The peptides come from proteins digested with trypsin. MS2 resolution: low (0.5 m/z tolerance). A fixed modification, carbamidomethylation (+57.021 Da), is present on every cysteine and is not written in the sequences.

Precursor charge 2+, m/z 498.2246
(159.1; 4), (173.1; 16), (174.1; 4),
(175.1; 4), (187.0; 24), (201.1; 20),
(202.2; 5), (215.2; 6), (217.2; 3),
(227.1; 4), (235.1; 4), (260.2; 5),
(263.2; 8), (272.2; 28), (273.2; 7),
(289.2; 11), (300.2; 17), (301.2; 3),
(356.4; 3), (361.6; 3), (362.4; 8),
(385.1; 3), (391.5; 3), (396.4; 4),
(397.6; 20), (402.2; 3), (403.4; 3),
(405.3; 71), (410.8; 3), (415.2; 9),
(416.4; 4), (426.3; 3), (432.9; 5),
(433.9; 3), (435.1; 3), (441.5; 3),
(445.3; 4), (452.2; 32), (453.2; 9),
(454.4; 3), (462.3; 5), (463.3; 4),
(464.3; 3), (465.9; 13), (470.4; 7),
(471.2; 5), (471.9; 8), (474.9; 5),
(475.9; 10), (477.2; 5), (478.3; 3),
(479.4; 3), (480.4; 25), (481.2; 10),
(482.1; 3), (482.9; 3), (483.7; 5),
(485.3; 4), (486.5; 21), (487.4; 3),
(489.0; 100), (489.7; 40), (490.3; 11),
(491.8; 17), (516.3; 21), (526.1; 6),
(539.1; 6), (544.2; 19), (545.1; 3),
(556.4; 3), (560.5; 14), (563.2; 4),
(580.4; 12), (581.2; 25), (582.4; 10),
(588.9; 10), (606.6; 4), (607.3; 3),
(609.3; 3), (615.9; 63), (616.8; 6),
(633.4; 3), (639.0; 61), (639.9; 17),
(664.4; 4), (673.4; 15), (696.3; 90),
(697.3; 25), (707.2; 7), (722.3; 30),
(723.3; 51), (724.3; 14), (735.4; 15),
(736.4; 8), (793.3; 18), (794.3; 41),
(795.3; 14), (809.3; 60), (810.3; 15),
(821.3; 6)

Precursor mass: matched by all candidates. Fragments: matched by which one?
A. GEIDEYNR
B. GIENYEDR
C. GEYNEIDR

Pick A, GEIDEYNR. For the b and y ions, the match counts are 13 for A, 5 for B and 7 for C.

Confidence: almost certain
Identified fragments: {"175.1": "y1", "289.2": "y2", "452.2": "y3", "581.2": "y4", "696.3": "y5", "809.3": "y6", "405.3": "y6(2+)", "187.0": "b2", "300.2": "b3", "415.2": "b4", "544.2": "b5", "707.2": "b6", "821.3": "b7", "526.1": "b5-H2O", "159.1": "a2", "793.3": "a7", "272.2": "a3 or y2-NH3", "489.0": "precursor-H2O(2+)", "453.2": "y3 iso1", "545.1": "b5 iso1", "582.4": "y4 iso1", "697.3": "y5 iso1", "810.3": "y6 iso1"}